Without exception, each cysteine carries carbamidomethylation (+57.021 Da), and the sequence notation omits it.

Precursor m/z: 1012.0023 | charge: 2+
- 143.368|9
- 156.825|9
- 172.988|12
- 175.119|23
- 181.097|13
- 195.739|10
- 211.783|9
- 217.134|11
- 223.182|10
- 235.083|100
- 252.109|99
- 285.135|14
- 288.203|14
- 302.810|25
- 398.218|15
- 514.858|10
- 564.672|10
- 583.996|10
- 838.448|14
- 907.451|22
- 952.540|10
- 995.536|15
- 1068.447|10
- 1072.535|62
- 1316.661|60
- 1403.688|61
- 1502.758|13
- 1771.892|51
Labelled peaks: 175.119 -> y1, 235.083 -> b2-NH3, 252.109 -> b2, 288.203 -> y2, 1072.535 -> y12, 1316.661 -> y14, 1403.688 -> y15, 1502.758 -> y16, 1771.892 -> y19
Top hit: NHPTAVSPFPGAATGSGGEIR
Conf.: 90%
PTMs: none; Formula: C87H135N27O29; Calculated mass: 2021.9919 Da; Error: -0.9 ppm; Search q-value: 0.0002; From protein: Phosphoribosylformylglycinamidine synthase (ADE6, P38972); Precursor neutral mass: 2021.990 Da

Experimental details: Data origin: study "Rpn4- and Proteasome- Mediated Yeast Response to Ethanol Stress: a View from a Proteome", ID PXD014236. Source species: Saccharomyces cerevisiae. Experimental condition: medium: YPD. Protein digestion was performed with trypsin. The instrument was Q Exactive HF.